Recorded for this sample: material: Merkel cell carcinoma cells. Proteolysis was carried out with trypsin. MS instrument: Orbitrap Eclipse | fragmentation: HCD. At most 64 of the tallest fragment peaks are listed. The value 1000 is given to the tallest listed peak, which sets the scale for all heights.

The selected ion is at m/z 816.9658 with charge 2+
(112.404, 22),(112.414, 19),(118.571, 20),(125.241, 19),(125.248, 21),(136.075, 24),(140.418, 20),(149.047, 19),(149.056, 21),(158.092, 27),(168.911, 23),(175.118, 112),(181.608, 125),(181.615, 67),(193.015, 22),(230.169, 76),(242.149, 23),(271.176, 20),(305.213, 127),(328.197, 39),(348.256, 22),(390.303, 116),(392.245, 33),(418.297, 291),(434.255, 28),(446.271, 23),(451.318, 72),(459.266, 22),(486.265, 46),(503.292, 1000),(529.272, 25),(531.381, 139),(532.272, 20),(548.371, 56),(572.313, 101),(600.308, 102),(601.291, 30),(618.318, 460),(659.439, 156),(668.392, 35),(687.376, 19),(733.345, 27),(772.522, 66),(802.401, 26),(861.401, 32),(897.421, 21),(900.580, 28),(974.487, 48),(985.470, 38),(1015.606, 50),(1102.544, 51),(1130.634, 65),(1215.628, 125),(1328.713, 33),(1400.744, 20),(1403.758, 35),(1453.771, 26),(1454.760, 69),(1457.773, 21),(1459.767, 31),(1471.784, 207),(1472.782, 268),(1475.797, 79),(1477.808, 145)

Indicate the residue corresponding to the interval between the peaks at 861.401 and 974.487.
The spacing comes out at 113.086. That corresponds to leucine or isoleucine (L/I), residue mass 113.084.

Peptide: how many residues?
Residues: 12.

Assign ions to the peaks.
m/z 158.092: y1-NH3+
m/z 175.118: y1+
m/z 242.149: int(IQ)
m/z 271.176: y2-NH3+
m/z 305.213: intact tag
m/z 328.197: y3-NH3+
m/z 390.303: a1+
m/z 418.297: b1+
m/z 446.271: y4+
m/z 486.265: y5-NH3+
m/z 503.292: y5+
m/z 531.381: b2+
m/z 600.308: y6-H2O+
m/z 601.291: y6-NH3+
m/z 618.318: y6+
m/z 659.439: b3+
m/z 733.345: y7+
m/z 772.522: b4+
m/z 861.401: y8+
m/z 900.580: b5+
m/z 974.487: y9+
m/z 1015.606: b6+
m/z 1102.544: y10+
m/z 1130.634: b7+
m/z 1215.628: y11+

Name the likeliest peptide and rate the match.
(+304.21)-LIQIQDN(+0.98)GTGIR
Confidence: 0.99

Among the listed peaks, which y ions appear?
y1, y4, y5, y6, y7, y8, y9, y10 and y11.

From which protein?
DNA mismatch repair protein Mlh1 (MLH1, P40692), residues 58 to 69.